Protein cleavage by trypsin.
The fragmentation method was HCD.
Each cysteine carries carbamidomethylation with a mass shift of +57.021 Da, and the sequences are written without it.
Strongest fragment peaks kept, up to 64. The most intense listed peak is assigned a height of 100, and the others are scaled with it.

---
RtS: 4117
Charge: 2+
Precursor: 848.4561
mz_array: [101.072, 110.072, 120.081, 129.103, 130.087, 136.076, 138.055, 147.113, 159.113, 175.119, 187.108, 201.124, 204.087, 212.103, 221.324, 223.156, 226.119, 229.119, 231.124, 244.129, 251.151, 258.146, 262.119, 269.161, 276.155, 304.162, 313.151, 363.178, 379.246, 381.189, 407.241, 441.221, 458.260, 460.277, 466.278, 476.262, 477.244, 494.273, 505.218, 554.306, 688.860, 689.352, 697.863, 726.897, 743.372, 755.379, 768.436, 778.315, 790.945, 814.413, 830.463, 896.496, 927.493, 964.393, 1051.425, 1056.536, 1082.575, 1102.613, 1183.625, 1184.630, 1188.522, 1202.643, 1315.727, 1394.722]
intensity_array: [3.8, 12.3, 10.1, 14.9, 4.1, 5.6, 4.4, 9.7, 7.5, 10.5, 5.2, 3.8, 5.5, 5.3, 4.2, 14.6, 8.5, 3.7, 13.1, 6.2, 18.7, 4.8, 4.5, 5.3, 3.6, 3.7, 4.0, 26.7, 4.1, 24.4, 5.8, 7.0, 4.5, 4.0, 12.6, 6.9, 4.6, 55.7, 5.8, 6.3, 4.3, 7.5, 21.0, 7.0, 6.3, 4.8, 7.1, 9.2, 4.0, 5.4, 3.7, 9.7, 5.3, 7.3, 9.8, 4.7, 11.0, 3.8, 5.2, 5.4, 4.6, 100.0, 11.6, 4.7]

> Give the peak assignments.
147.113 -> y1 +K; 276.155 -> y2 +E; 460.277 -> y4 +AL; 830.463 -> y7 +LQE; 1202.643 -> y10 +PQF; 1315.727 -> y11 +I; 726.897 -> y12++ +H; 790.945 -> y13++ +K; 244.129 -> b2 +DK; 381.189 -> b3 +H; 494.273 -> b4 +I; 554.306 -> b9++; 129.103 -> y1-H2O; 130.087 -> y1-NH3; 258.146 -> y2-H2O; 1184.630 -> y10-H2O; 226.119 -> b2-H2O; 363.178 -> b3-H2O; 476.262 -> b4-H2O; 477.244 -> b4-NH3; 466.278 -> a4; 223.156 -> int(HI-CO); 251.151 -> int(HI); 379.246 -> int(KHI); 743.372 -> int(PQFLQE); 101.072 -> immonium Q; 110.072 -> immonium H; 120.081 -> immonium F

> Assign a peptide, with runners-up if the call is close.
DKHIPQFLQEALEK, almost certain, 99%

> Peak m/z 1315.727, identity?
Peak at m/z 1315.727, assigned y11: the last 11 residues (IPQFLQEALEK), charge 1+.

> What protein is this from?
General transcription factor 3C polypeptide 4 (GTF3C4, Q9UKN8), residues 550 to 563.

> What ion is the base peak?
What appears at m/z 1202.643 is y10, namely the last 10 residues (PQFLQEALEK), charge 1+.

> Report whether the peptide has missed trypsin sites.
1 (after K2).